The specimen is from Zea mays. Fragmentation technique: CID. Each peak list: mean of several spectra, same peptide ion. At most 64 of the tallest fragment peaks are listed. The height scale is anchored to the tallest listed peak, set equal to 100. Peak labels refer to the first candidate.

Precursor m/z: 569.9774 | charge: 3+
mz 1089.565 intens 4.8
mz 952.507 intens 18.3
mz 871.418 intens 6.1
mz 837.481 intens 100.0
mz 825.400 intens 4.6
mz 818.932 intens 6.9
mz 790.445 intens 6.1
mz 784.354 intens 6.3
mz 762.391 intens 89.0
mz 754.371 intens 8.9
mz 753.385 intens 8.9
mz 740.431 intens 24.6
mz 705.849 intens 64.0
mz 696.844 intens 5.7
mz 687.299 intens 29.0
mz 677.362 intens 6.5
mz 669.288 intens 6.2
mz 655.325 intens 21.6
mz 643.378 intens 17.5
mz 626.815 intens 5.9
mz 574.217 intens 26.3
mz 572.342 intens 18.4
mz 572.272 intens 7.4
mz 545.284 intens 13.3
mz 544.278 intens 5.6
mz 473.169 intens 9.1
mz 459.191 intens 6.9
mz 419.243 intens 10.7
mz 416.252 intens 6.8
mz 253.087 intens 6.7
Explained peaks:
837.481 → y8
762.391 → y14++
705.849 → y13++
740.431 → y7
655.325 → y12++
572.342 → y5
952.507 → y9
643.378 → y6
545.284 → y10++
419.243 → y8++
473.169 → internal GYHD
753.385 → y14-H2O++
818.932 → y15++
459.191 → internal TGYH
416.252 → y3
253.087 → internal HD
871.418 → b8
626.815 → y11++
696.844 → y13-H2O++
1089.565 → y10
Peptide call: ALLTGYHDPPAGVQIR [confident]
Chemical formula: C77H122N22O22
Calculated mass: 1706.9104 Da
Explained intensity: 81%
Bonds covered: 12 of 15
Residues the ladder does not order: G12-V13, Q14-R16